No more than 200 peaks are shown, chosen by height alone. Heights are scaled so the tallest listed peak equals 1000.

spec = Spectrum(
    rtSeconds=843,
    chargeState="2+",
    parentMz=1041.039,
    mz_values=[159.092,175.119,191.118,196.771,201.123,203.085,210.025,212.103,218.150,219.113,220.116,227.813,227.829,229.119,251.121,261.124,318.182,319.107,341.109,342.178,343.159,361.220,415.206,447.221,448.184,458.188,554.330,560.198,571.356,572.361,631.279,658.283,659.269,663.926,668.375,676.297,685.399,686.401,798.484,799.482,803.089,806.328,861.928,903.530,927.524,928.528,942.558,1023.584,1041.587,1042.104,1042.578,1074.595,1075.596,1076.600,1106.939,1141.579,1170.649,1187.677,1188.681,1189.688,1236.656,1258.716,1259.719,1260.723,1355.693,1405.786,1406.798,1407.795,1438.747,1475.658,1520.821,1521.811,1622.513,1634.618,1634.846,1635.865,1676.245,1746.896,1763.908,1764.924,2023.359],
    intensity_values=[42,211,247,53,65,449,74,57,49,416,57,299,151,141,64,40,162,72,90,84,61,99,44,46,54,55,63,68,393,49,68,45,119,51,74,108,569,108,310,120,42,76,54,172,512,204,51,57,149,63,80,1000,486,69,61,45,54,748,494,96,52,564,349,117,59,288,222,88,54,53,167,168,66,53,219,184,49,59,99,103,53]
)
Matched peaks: 175.119 y1 +R; 361.220 y3 +SV; 571.356 y5 +PL; 685.399 y6 +N; 798.484 y7 +I; 927.524 y8 +E; 1074.595 y9 +F; 1187.677 y10 +L; 1258.716 y11 +A; 1405.786 y12 +F; 1520.821 y13 +D; 1634.846 y14 +N; 1763.908 y15 +E; 219.113 b2 +AF; 318.182 b3 +V; 447.221 b4 +E; 676.297 b6 +ND; 554.330 y5-NH3; 668.375 y6-NH3; 1170.649 y10-NH3; 658.283 b6-H2O; 659.269 b6-NH3; 806.328 b7-NH3; 191.118 a2; 201.123 int. LS; 212.103 int. NP; 229.119 int. VE; 343.159 int. VEN; 448.184 int. NDFA; 458.188 int. VEND; 220.116 b2 13C; 572.361 y5 13C; 686.401 y6 13C; 799.482 y7 13C; 928.528 y8 13C; 1075.596 y9 13C; 1076.600 y9 13C2; 1188.681 y10 13C; 1189.688 y10 13C2; 1259.719 y11 13C; 1260.723 y11 13C2; 1406.798 y12 13C; 1407.795 y12 13C2; 1521.811 y13 13C; 1764.924 y15 13C
Potential peptides: {"AFVENDFALFEINPLSVR": "99%"}
Mods: none; Monoisotopic mass: 2080.0629 Da; Explained intensity: 76%; Bonds covered: 14 of 17; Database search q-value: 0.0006

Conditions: Proteins were subjected to digestion with trypsin. These spectra were measured on Orbitrap Exploris 240.